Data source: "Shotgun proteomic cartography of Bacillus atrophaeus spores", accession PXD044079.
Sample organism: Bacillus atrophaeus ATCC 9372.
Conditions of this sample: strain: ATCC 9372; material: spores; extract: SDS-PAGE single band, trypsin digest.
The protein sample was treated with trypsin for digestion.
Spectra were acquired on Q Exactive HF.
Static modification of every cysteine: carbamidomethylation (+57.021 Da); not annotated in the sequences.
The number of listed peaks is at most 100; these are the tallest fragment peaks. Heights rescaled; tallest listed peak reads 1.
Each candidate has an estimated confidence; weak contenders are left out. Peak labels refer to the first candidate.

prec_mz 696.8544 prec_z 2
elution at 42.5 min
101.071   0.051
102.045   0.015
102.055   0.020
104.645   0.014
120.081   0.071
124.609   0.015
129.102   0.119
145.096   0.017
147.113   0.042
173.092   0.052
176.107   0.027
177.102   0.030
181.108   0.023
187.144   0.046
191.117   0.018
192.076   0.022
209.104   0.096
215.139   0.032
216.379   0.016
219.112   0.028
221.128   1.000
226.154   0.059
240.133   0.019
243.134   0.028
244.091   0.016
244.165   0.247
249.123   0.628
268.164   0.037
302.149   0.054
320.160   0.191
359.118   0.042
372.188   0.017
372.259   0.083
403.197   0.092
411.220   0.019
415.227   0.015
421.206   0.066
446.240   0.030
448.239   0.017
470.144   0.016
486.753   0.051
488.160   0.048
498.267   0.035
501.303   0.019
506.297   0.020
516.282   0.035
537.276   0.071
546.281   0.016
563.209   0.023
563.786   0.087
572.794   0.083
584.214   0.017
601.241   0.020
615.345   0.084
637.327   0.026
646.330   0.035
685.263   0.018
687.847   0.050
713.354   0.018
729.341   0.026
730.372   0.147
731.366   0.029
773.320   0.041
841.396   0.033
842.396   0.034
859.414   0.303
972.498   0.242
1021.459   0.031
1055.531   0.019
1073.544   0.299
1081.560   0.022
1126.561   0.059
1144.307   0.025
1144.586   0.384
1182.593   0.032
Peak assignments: {"y1 +K": 147.113, "y2 +P": 244.165, "y3 +K": 372.259, "y4 +E": 501.303, "y5 +N": 615.345, "y6 +D": 730.372, "y7 +E": 859.414, "y8 +L": 972.498, "y8^2": 486.753, "y9 +T": 1073.544, "y9^2": 537.276, "y10 +A": 1144.586, "y10^2": 572.794, "y11^2 +F": 646.330, "b2 +TF": 249.123, "b3 +A": 320.160, "b4 +T": 421.206, "y1-H2O": 129.102, "y2-H2O": 226.154, "y7-H2O": 841.396, "y7-NH3": 842.396, "y9-H2O": 1055.531, "y10-H2O^2": 563.786, "y11-H2O^2": 637.327, "b3-H2O": 302.149, "b4-H2O": 403.197, "b5-H2O": 516.282, "a2": 221.128, "p-H2O^2": 687.847, "int AT-CO": 145.096, "int AT": 173.092, "int TL-CO": 187.144, "int FA-CO": 191.117, "int TL": 215.139, "int FA": 219.112, "int LE": 243.134, "int NE": 244.091, "int EDN": 359.118, "int NEK": 372.188, "int EDNE": 488.160, "imm E": 102.055, "imm F": 120.081}
Best match: TFATLEDNEKPK [99%]
PTMs: none
Chemical formula: C61H97N15O22
Calculated monoisotopic mass: 1391.6933 Da
Intensity explained: 85%
Cleavages seen: 11 of 11
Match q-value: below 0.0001
From protein: Leucine--tRNA ligase (leuS, A0ABM5M0D6)
Organism: Bacillus atrophaeus
Neutral mass: 1391.694 Da